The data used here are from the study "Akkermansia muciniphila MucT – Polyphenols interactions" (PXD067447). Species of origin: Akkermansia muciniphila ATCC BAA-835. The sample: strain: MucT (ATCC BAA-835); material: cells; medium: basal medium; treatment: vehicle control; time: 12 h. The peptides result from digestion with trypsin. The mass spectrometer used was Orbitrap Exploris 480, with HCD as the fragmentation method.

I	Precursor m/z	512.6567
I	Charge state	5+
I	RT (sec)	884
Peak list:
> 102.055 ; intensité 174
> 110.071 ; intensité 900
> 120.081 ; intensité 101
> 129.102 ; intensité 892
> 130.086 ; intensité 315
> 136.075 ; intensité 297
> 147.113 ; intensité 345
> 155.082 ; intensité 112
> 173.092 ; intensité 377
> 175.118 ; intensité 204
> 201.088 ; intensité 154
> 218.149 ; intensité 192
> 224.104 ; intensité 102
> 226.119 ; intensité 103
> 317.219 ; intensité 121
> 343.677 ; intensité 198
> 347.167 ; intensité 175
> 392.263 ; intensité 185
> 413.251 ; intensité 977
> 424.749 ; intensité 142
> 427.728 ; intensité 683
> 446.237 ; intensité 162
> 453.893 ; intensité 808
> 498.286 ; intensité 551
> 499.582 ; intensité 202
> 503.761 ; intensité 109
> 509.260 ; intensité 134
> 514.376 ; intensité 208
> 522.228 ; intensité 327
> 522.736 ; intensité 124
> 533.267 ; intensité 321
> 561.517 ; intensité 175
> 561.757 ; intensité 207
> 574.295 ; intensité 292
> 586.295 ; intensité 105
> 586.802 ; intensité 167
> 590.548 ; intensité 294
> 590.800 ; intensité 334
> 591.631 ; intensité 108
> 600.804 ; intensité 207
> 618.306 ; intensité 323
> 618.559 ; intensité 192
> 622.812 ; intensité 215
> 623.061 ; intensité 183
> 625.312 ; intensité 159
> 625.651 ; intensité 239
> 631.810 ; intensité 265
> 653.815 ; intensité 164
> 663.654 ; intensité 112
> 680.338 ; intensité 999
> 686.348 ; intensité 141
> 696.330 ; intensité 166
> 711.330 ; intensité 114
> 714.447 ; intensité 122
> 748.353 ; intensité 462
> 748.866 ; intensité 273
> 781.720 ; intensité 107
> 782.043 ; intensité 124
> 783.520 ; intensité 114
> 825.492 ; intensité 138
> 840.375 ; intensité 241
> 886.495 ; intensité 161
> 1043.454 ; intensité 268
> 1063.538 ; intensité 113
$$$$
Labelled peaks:
ion	m/z
y1	147.113
y2	218.149
y3	317.219
y10 2+	574.295
y11 2+	631.810
y12 2+	680.338
y12 3+	453.893
y13 2+	748.866
y13 3+	499.582
y15 3+	591.631
y16 3+	625.312
y17 3+	663.654
b2	201.088
b6	686.348
b6 2+	343.677
b9	1063.538
b10 2+	600.804
b19 3+	748.353
y1-H2O	129.102
y1-NH3	130.086
y11-H2O 2+	622.812
a2	173.092
imm(E)	102.055
imm(H)	110.071
imm(F)	120.081
imm(Y)	136.075
y16 3+ 13C	625.651
ID: AEKNKDTYIHPDNSRFPNDVAK
Conf.: 0.99
Formula: C111H171N33O37 | Theoretical neutral mass: 2558.2514 Da | Error: -1.7 ppm | Cleavages seen: 11 of 21 | Species: Akkermansia muciniphila
Probably co-isolated: ERVPNEDYSVGDR, 3+, precursor 512.57. Ions: y1 175.118, y3 347.167, y4 446.237, y5 533.267, y6 696.330